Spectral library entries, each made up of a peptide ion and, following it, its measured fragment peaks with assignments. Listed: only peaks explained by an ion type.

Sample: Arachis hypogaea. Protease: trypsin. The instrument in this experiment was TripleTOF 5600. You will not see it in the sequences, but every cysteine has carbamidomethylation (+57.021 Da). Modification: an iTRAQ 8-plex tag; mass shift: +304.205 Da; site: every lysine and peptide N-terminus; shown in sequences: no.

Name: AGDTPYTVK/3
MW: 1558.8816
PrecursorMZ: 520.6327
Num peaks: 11
136.076 105 imm. Y
305.212 127 cleaved tag
376.245 194 b1
433.266 94 b2
451.318 880 y1
548.283 619 b3
550.382 330 y2
631.331 261 b4-H2O
649.340 999 b4
651.434 268 y3
814.493 100 y4
How sure: 99%